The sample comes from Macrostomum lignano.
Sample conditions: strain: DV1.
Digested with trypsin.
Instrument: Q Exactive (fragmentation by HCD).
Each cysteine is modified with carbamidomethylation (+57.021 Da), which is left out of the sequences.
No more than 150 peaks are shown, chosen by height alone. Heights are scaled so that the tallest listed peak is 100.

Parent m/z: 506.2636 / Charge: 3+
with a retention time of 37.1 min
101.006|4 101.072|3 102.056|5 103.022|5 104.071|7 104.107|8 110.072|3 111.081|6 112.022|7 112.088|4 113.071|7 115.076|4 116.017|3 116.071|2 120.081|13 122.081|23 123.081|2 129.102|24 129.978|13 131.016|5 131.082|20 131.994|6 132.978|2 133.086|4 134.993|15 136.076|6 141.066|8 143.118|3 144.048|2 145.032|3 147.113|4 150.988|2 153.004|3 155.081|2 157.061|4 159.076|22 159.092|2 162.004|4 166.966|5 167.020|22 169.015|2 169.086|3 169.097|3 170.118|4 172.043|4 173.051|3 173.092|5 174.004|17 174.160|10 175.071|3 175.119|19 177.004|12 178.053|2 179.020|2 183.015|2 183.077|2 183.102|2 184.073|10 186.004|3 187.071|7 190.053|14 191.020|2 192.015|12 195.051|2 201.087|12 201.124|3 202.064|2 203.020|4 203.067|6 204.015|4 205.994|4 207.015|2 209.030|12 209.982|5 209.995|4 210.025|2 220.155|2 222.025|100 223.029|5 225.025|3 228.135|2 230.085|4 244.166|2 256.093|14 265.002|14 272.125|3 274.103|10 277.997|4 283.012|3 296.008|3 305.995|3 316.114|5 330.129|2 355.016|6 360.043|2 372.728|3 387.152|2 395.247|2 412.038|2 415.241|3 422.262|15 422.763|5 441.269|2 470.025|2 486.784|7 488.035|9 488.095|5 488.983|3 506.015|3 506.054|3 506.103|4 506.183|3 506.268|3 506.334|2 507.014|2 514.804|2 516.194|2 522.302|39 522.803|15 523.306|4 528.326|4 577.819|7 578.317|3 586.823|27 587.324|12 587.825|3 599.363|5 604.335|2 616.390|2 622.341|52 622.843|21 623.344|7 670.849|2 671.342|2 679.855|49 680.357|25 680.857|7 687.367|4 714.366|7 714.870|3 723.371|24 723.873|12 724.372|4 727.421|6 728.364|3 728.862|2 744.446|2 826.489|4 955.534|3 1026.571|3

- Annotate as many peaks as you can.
  101.072 imm. Q, 102.056 imm. E, 112.088 imm. R-NH3, 131.082 a2, 141.066 b2-H2O, 159.076 b2, 175.119 y1, 256.093 b3-H2O, 272.125 int. AEA, 274.103 b3, 316.114 int. DAE, 330.129 int. EAE, 372.728 y6^2, 387.152 int. DAEA, 415.241 y3-NH3, 422.262 y7^2, 422.763 y7^2 isotope, 486.784 y8^2, 522.302 y9^2, 522.803 y9^2 isotope, 523.306 y9^2 2nd isotope, 528.326 y4-NH3, 577.819 y10-H2O^2, 578.317 y10-H2O^2 isotope, 586.823 y10^2, 587.324 y10^2 isotope, 587.825 y10^2 2nd isotope, 599.363 y5-NH3, 616.390 y5, 622.341 y11^2, 622.843 y11^2 isotope, 623.344 y11^2 2nd isotope, 670.849 y12-H2O^2, 671.342 y12-NH3^2, 679.855 y12^2, 680.357 y12^2 isotope, 680.857 y12^2 2nd isotope, 714.366 y13-H2O^2, 714.870 y13-H2O^2 isotope, 723.371 y13^2, 723.873 y13^2 isotope, 724.372 y13^2 2nd isotope, 727.421 y6-NH3, 744.446 y6, 826.489 y7-NH3, 955.534 y8-NH3, 1026.571 y9-NH3

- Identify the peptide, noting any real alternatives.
  1. ASDAEAEVQALTRR (very high)

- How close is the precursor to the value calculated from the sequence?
  The calculated value is m/z 506.2620, and the resulting error is +3.2 ppm.

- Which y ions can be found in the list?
  y1, y5, y6, y7, y8, y9, y10, y11, y12 and y13.